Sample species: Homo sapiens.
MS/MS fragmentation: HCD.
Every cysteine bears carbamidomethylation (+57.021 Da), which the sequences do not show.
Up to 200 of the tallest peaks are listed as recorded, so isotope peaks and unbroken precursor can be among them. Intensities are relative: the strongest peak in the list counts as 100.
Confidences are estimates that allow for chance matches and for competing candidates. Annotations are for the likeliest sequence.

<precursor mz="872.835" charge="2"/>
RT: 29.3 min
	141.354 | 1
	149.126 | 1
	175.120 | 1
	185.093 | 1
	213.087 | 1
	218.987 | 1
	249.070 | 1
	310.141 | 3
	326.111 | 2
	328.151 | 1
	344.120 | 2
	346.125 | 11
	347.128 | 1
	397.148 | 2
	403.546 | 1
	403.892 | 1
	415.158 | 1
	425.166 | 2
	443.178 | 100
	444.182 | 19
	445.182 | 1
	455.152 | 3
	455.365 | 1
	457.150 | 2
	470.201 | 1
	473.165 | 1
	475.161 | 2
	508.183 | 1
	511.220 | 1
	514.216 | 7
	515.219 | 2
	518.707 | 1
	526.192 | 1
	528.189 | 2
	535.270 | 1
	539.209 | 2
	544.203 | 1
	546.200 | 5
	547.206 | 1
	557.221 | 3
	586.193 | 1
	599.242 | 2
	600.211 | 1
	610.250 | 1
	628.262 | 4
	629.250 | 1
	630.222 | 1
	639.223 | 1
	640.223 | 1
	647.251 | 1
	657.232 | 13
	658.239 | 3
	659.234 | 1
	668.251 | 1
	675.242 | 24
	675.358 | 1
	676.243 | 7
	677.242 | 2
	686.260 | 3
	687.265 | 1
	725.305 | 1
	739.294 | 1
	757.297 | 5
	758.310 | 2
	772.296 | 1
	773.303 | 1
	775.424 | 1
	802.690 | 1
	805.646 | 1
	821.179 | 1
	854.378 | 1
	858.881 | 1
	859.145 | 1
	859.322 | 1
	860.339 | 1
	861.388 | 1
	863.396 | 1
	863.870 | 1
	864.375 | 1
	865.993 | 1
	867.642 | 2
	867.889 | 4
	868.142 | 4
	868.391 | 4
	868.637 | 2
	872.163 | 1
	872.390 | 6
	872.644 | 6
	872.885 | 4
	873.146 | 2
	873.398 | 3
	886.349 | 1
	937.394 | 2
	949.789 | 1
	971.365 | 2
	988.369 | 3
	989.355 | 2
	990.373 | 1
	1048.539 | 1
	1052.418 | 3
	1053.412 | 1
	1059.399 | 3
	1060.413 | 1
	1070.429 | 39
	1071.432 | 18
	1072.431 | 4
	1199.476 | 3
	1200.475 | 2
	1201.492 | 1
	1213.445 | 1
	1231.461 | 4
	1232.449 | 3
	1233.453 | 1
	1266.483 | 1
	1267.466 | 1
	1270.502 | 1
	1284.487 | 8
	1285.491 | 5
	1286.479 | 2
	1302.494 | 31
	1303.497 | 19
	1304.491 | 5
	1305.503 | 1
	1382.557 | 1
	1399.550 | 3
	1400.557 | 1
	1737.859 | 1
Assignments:
249.070	y2 +DD
346.125	y3 +P
443.178	y4 +P
514.216	y5 +A
686.260	y7 +GD
757.297	y8 +A
886.349	y9 +E
1070.429	y11 +PS
1199.476	y12 +E
1270.502	y13 +A
344.120	b5
475.161	b6 +M
546.200	b7 +A
675.242	b8 +E
772.296	b9 +P
859.322	b10 +S
988.369	b11 +E
1059.399	b12 +A
1231.461	b14 +GD
1302.494	b15 +A
1399.550	b16 +P
425.166	y4-H2O
668.251	y7-H2O
739.294	y8-H2O
1052.418	y11-H2O
326.111	b5-H2O
457.150	b6-H2O
528.189	b7-H2O
657.232	b8-H2O
1213.445	b14-H2O
1284.487	b15-H2O
647.251	a8
185.093	internal PS
213.087	internal PD
310.141	internal PPD
557.221	internal PSEAGD
347.128	y3 M+1
444.182	y4 M+1
445.182	y4 M+2
515.219	y5 M+1
547.206	b7 M+1
658.239	b8-H2O M+1
676.243	b8 M+1
677.242	b8 M+2
687.265	y7 M+1
773.303	b9 M+1
1071.432	y11 M+1
1072.431	y11 M+2
1200.475	y12 M+1
1285.491	b15-H2O M+1
1303.497	b15 M+1
1304.491	b15 M+2
1305.503	b15 M+3
1400.557	b16 M+1
What it could be: {"GGGGDMAEPSEAGDAPPDD": "99%"}
Modified residues: none
Elemental formula: C68H101N19O33S
Calculated monoisotopic mass: 1743.6530 Da
Explained intensity: 80%
Neutral mass: 1743.655 Da
Residues the ladder does not order: G1-D5, G13-D14